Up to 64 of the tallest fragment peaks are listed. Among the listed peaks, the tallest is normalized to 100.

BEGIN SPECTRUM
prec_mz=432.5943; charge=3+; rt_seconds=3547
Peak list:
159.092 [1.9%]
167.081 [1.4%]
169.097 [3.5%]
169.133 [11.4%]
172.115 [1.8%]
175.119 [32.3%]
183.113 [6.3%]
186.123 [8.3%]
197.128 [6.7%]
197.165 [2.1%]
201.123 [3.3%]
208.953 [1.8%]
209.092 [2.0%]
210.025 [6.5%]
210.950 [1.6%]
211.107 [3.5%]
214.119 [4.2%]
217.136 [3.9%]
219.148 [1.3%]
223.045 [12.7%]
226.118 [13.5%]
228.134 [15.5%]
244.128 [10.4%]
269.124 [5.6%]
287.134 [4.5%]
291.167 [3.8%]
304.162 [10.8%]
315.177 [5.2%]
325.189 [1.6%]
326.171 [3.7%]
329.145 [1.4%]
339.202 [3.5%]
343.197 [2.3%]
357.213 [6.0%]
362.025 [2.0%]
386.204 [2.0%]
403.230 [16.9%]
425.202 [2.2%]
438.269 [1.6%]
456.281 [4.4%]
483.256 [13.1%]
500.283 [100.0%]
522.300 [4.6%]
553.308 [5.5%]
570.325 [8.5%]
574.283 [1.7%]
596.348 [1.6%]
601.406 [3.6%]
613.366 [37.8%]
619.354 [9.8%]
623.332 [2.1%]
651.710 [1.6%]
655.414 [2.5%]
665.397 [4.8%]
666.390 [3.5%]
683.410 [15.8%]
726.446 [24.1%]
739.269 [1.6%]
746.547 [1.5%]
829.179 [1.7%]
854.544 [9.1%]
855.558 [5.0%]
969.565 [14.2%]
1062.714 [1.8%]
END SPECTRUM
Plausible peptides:
1. INVDKIIPVER (0.99)
Mods: none; Chemical formula: C58H102N16O17; Precursor mass error: +0.1 ppm; Bonds covered: 9 of 10; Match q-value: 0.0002; Order taken from the database: I1-N2
Identified fragments: {"500.283": "y4", "613.366": "y5", "175.119": "y1", "726.446": "y6", "403.230": "y3", "683.410": "b6", "228.134": "b2", "969.565": "y8", "483.256": "y4-NH3", "169.133": "int. PV-CO", "304.162": "y2", "244.128": "int. DK", "854.544": "y7", "570.325": "b5", "186.123": "int. NV-CO", "197.128": "int. PV", "357.213": "int. DKI", "665.397": "b6-H2O", "287.134": "y2-NH3", "456.281": "int. VDKI", "214.119": "int. NV", "326.171": "int. PVE", "211.107": "b2-NH3", "655.414": "a6", "343.197": "int. VDK", "425.202": "b4-NH3", "386.204": "y3-NH3", "438.269": "b8-H2O++", "329.145": "int. NVD"}

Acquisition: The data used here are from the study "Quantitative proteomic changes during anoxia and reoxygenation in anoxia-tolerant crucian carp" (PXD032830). Recorded for this sample: organism: Carassius carassius. Digested with trypsin. Analysis was carried out on Q Exactive.